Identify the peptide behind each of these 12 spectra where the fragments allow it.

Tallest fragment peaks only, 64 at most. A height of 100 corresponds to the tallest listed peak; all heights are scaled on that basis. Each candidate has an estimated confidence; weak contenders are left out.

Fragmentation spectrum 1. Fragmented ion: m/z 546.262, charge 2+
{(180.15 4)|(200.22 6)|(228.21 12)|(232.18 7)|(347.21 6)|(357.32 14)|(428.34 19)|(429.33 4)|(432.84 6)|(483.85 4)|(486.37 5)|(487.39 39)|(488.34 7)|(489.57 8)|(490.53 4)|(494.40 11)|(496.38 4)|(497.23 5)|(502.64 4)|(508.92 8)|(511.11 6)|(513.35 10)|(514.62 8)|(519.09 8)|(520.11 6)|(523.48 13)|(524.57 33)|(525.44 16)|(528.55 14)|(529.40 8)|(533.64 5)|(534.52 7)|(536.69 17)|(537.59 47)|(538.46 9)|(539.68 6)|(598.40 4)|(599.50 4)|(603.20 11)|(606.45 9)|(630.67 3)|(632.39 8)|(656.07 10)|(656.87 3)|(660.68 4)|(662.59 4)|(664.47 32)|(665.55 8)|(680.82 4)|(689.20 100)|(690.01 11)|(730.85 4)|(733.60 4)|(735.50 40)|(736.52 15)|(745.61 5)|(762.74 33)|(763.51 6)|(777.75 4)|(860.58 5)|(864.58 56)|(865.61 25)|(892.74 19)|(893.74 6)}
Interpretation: NLEALGM[+15.9949]DGR 99%
Modified residues: oxidation on M7; Calculated monoisotopic mass: 1090.5077 Da; Order not fixed by the main ion series: L5-G6, G9-R10
Fragment ions: 864.58: y8, 537.59: precursor-18(2+), 735.50: y7, 664.47: y6, 865.61: y8 M+1, 428.34: b4, 736.52: y7 M+1, 357.32: b3, 523.48: b5-18, 228.21: b2, 494.40: y4, 489.57: y9(2+), 665.55: y6 M+1, 232.18: y2, 200.22: a2, 347.21: y3, 432.84: y8(2+), 745.61: b7, 860.58: b8, 598.40: b6, 429.33: b4 M+1

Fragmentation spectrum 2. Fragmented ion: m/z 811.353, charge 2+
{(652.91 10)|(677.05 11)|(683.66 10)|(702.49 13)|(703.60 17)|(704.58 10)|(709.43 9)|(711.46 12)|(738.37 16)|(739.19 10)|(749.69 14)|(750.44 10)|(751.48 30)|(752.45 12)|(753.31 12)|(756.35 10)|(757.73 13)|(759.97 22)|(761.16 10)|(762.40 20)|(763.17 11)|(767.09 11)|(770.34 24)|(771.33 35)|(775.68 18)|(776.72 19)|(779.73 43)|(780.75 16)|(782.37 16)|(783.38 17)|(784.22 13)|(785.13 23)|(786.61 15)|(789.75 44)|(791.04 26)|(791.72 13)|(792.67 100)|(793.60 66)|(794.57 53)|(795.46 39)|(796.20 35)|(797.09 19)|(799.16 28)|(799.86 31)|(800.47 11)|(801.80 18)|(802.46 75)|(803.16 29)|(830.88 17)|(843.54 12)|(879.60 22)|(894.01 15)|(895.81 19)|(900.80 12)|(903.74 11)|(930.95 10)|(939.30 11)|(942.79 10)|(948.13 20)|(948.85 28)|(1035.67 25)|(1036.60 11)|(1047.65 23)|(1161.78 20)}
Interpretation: QM[+15.9949]ANGGPAQEEMQSK 75%; or QMANGGPAQEEM[+15.9949]QSK 15%
Fragment ions, taking the likeliest candidate: 802.46: precursor-18(2+), 751.48: y6, 1047.65: y9, 879.60: y7, 1161.78: y11, 752.45: y6 M+1

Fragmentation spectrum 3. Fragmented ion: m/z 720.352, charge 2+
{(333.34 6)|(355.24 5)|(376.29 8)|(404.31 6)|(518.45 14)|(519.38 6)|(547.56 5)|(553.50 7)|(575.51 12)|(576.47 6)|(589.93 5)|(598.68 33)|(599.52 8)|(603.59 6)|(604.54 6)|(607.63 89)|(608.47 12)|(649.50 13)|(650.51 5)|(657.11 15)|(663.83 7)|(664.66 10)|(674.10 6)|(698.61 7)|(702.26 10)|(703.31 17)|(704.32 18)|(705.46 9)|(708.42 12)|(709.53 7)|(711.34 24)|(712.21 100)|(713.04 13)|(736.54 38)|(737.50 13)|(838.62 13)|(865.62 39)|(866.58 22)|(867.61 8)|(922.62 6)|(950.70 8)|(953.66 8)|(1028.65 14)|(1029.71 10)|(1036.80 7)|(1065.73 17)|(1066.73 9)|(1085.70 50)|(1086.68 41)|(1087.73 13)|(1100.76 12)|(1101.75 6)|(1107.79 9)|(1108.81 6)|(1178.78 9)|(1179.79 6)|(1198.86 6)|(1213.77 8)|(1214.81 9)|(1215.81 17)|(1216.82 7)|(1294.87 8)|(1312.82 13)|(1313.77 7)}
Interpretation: LLQGYESMNAASR 99%
Modified residues: none; Calculated monoisotopic mass: 1438.6875 Da; Order not fixed by the main ion series: S12-R13
Fragment ions: 607.63: y11(2+), 1085.70: y10, 1086.68: y10 M+1, 865.62: y8, 736.54: y7, 711.34: precursor-18(2+), 866.58: y8 M+1, 1028.65: y9, 518.45: y5, 737.50: y7 M+1, 649.50: y6, 575.51: b5, 1029.71: y9 M+1, 1178.78: b11, 1107.79: b10, 1213.77: y11, 1036.80: b9, 922.62: b8, 404.31: y4, 1108.81: b10 M+1, 333.34: y3, 1179.79: b11 M+1, 576.47: b5 M+1, 519.38: y5 M+1, 547.56: a5, 650.51: y6 M+1

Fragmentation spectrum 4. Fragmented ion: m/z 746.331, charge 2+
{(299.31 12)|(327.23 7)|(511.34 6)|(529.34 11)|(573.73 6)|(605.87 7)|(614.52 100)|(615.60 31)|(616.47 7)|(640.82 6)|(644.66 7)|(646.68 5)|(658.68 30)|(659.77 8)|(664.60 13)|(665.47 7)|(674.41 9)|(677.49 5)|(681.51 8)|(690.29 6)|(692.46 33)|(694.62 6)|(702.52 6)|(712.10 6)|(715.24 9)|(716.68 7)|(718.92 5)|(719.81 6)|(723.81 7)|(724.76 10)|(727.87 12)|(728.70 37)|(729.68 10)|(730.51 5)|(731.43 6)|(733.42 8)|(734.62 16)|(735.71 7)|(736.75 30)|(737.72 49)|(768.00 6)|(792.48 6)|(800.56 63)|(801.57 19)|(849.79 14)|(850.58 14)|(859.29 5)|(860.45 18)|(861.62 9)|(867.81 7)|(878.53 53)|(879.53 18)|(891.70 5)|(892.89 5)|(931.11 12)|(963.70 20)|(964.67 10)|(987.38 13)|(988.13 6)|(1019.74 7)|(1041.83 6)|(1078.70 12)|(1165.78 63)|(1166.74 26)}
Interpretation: YYSDYWPNNAAK 99%
Modified residues: none; Calculated monoisotopic mass: 1490.6466 Da; Order not fixed by the main ion series: P7-K12
Fragment ions: 614.52: y6, 1165.78: y10, 800.56: y7, 878.53: b6, 737.72: precursor-18(2+), 692.46: b5, 615.60: y6 M+1, 1166.74: y10 M+1, 963.70: y8, 801.57: y7 M+1, 860.45: b6-18, 879.53: b6 M+1, 1078.70: y9, 299.31: a2, 529.34: b4, 964.67: y8 M+1, 674.41: b5-18, 861.62: b6-18 M+1, 327.23: b2, 511.34: b4-18

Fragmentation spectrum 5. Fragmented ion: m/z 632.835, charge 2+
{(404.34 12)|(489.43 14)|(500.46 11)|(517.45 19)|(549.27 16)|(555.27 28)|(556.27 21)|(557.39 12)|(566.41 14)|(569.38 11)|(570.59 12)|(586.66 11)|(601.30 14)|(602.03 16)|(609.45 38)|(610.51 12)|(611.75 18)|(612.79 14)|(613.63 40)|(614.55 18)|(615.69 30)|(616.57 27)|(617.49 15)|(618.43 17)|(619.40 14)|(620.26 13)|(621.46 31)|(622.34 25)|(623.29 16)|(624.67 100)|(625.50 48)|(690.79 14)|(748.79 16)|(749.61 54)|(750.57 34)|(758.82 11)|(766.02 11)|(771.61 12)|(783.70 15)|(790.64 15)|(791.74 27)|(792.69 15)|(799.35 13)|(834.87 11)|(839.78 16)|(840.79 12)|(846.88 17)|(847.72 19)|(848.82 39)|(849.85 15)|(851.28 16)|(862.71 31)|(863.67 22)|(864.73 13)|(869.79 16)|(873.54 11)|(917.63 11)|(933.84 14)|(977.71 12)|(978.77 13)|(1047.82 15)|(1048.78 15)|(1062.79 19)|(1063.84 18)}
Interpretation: GVMMM[+15.9949]LNALIR 80%; or GVMM[+15.9949]MLNALIR 5%
Fragment ions, taking the likeliest candidate: 624.67: precursor-17(2+), 489.43: y8(2+), 977.71: y8 or b9

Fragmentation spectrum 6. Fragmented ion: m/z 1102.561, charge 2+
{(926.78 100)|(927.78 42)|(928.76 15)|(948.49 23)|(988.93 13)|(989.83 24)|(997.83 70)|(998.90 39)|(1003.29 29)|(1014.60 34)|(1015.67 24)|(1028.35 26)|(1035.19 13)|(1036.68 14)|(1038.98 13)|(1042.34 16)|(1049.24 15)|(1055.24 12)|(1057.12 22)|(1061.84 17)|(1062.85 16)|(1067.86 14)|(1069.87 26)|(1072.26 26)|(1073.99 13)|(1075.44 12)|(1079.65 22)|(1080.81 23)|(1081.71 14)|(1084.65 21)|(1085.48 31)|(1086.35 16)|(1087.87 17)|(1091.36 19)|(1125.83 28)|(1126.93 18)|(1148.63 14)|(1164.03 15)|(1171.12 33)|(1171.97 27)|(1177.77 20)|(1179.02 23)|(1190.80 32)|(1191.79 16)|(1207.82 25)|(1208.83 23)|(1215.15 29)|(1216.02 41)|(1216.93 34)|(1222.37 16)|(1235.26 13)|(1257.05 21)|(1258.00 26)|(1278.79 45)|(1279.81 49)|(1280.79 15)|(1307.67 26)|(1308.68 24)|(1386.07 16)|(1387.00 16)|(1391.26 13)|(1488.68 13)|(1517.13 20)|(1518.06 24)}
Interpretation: GMLSEAVMEMQAPVESLLIR 90%
Modified residues: none; Calculated monoisotopic mass: 2203.1051 Da; Order not fixed by the main ion series: G1-M8, E9-M10, P13-R20
Fragment ions: 926.78: y8, 997.83: y9, 1278.79: b12, 927.78: y8 M+1, 998.90: y9 M+1, 1125.83: y10, 1079.65: b10, 1126.93: y10 M+1, 1386.07: y12, 1387.00: y12 M+1

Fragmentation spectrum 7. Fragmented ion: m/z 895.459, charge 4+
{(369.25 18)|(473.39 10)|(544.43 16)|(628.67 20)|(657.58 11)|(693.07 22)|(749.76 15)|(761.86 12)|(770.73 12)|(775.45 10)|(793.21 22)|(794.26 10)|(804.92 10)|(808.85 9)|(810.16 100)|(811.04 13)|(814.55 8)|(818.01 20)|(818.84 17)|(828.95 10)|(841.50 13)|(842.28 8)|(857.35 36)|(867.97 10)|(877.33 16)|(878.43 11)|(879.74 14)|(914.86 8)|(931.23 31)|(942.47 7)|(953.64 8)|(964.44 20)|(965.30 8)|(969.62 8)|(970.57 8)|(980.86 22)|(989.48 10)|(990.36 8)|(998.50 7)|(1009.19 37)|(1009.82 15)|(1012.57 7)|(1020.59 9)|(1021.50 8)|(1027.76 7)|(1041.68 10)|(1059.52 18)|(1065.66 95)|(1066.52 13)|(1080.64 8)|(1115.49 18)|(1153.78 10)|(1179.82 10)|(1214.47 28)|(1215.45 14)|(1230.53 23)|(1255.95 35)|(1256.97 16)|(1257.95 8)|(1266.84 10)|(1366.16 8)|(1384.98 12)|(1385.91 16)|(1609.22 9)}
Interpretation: [+42.0106]-AATTPSDGNLTLIELLVDGASLEPDSDALIASGGPR 90%
Modified residues: acetylation on the N-terminus; Calculated monoisotopic mass: 3577.7999 Da; Order not fixed by the main ion series: A1-L10, T11-L15, D18-A20, P24-D27, A28-L29, S32-R36
Fragment ions: 857.35: y18(2+) or b9, 1255.95: y13, 693.07: y14(2+), 793.21: y16(2+), 628.67: y13(2+), 964.44: y20(2+), 369.25: b4-18 or y4-17, 1256.97: y13 M+1, 544.43: y6, 749.76: y15(2+), 841.50: y9, 1384.98: y14, 770.73: y8 or b15(2+), 657.58: y7, 1153.78: b23-18(2+), 1041.68: b21(2+), 473.39: y5, 1020.59: y21(2+), 953.64: b19-18(2+) or b10-17, 970.57: b10, 914.86: y19(2+), 998.50: b20(2+), 942.47: a10

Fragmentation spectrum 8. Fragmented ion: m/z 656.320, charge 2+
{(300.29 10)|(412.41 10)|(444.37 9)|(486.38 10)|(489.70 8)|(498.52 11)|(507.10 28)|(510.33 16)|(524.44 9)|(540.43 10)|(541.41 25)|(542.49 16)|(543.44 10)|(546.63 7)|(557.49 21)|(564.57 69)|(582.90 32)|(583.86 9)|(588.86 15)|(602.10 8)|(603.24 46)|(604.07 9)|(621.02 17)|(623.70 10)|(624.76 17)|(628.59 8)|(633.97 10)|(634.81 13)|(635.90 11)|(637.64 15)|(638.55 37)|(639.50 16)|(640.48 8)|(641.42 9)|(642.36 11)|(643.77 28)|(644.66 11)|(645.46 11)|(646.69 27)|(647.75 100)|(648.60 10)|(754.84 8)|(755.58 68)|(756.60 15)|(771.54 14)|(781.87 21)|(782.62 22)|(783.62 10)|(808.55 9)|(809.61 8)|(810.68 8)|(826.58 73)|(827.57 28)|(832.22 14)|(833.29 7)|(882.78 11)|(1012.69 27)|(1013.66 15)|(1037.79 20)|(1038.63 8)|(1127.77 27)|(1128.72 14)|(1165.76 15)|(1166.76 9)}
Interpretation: ALDWAVDEHQK 99%
Modified residues: none; Calculated monoisotopic mass: 1310.6255 Da; Order not fixed by the main ion series: V6-D7
Fragment ions: 647.75: precursor-18(2+), 826.58: y7, 564.57: y9(2+), 755.58: y6, 638.55: b6-18, 507.10: y8(2+), 827.57: y7 M+1, 1127.77: y9, 1012.69: y8, 541.41: y4, 557.49: b5, 1037.79: b9, 621.02: y10(2+), 1165.76: b10, 1013.66: y8 M+1, 756.60: y6 M+1, 771.54: b7, 1128.72: y9 M+1, 486.38: b4, 300.29: b3, 412.41: y3, 808.55: y7-18, 524.44: y4-17, 1166.76: b10 M+1, 1038.63: b9 M+1, 628.59: a6

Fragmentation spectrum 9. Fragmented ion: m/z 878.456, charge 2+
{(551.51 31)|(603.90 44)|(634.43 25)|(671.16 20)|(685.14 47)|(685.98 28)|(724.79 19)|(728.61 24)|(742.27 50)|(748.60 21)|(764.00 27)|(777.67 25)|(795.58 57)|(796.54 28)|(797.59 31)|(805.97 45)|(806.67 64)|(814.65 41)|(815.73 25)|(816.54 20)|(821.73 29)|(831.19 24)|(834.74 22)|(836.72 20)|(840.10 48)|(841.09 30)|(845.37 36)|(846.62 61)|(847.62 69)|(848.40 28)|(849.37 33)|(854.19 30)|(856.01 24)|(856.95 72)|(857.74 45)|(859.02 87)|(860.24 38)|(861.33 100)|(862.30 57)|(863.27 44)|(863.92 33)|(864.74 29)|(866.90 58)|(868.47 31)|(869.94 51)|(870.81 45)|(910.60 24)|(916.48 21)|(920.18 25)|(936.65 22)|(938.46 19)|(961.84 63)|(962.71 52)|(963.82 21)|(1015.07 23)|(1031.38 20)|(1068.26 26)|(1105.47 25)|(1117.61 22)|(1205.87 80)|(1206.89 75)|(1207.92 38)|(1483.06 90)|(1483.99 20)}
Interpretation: TRPAAHLVDEDYIQK 90%
Modified residues: none; Calculated monoisotopic mass: 1754.8951 Da; Order not fixed by the main ion series: T1-H6, L7-V8, E10-D11, Y12-K15
Fragment ions: 1205.87: b11, 1206.89: b11 M+1, 961.84: b9, 846.62: b8, 795.58: y6, 869.94: precursor-18(2+), 551.51: y4, 796.54: y6 M+1, 634.43: b6, 910.60: y7

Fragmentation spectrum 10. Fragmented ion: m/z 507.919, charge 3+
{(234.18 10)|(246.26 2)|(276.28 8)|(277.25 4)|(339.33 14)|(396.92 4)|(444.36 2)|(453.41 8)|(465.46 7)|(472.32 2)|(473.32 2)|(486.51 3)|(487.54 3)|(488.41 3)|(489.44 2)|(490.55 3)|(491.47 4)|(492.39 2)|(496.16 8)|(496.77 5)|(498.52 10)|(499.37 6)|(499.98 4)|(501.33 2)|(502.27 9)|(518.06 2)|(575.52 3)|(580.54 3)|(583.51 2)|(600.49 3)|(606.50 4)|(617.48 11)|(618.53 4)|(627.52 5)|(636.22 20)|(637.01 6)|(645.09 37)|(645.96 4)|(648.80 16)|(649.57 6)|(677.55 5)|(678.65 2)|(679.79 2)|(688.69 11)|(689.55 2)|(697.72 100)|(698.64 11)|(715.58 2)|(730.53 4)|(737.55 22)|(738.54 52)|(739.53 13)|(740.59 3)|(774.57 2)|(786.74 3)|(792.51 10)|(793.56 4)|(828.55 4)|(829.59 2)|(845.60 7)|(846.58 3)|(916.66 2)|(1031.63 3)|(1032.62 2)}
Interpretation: KPFDEIDADKESK 99%
Modified residues: none; Calculated monoisotopic mass: 1520.7359 Da; Order not fixed by the main ion series: S12-K13
Fragment ions: 697.72: y12(2+), 645.09: b11(2+), 636.22: b11-18(2+), 648.80: y11(2+), 339.33: y6(2+), 617.48: b5, 688.69: b12(2+) or y12-18(2+), 792.51: y7, 234.18: y2, 502.27: precursor-18(3+), 453.41: y8(2+), 845.60: b7, 677.55: y6, 828.55: b7-17, 491.47: y4, 793.56: y7 M+1, 606.50: y5, 730.53: b6, 396.92: y7(2+), 618.53: b5 M+1, 488.41: b4, 1031.63: b9, 846.58: b7 M+1, 580.54: b10(2+), 575.52: y10(2+), 829.59: b7-17 M+1, 678.65: y6 M+1, 246.26: y4(2+), 1032.62: b9 M+1, 916.66: b8

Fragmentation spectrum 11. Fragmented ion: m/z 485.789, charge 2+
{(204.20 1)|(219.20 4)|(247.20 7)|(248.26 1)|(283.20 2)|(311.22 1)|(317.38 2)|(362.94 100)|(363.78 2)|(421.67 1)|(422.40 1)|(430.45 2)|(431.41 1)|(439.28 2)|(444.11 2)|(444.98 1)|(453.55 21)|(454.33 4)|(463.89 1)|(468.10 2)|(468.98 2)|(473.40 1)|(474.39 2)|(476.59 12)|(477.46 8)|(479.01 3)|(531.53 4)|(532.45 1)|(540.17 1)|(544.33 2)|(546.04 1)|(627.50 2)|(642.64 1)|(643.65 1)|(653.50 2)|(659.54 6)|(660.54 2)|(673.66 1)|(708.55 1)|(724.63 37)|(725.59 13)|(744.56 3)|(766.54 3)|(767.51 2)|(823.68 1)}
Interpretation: FVPPAVVNK 75%
Fragment ions: 362.94: y7(2+), 724.63: y7, 725.59: y7 M+1, 476.59: precursor-18(2+), 247.20: b2, 219.20: a2

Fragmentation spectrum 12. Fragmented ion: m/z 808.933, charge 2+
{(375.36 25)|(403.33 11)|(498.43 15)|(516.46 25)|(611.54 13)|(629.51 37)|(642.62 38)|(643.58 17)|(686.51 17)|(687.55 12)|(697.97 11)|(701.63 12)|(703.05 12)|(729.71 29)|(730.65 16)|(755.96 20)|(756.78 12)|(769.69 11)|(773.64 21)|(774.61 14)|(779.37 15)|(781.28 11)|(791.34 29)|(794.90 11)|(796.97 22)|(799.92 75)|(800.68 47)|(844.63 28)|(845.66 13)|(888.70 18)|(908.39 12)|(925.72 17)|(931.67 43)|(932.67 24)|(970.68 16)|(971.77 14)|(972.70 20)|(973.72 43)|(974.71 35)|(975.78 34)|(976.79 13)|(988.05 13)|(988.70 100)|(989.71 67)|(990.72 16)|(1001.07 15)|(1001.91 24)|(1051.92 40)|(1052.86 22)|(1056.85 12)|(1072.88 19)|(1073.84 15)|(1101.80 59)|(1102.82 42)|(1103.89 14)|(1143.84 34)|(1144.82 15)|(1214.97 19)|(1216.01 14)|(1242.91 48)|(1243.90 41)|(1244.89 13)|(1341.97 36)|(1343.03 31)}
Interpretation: SAMLILGSDSPAVVEK 99%
Modified residues: none; Calculated monoisotopic mass: 1615.8491 Da; Order not fixed by the main ion series: S1-L4, E15-K16
Fragment ions: 988.70: y10, 799.92: precursor-18(2+), 989.71: y10 M+1, 1101.80: y11, 1242.91: b13, 931.67: y9, 1102.82: y11 M+1, 1243.90: b13 M+1, 642.62: y6, 629.51: b6, 1341.97: b14, 1143.84: b12, 1343.03: b14 M+1, 729.71: y7, 844.63: y8, 516.46: b5, 375.36: y3, 932.67: y9 M+1, 773.64: b8, 1072.88: b11, 1214.97: y12, 888.70: b9, 686.51: b7, 643.58: y6 M+1, 730.65: y7 M+1, 970.68: y10-18, 498.43: b5-18, 1144.82: b12 M+1, 1073.84: b11 M+1, 1216.01: y12 M+1, 774.61: b8 M+1, 845.66: y8 M+1, 611.54: b6-18, 403.33: b4

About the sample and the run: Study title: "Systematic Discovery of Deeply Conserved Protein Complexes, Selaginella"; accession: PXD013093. This sample is of Selaginella moellendorffii origin. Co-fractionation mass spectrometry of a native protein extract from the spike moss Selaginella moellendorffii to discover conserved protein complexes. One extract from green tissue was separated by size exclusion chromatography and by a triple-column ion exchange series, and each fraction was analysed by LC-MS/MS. The peptides come from proteins digested with trypsin. MS instrument: Orbitrap Fusion Lumos. Expect fragment mass errors of up to 0.5 m/z.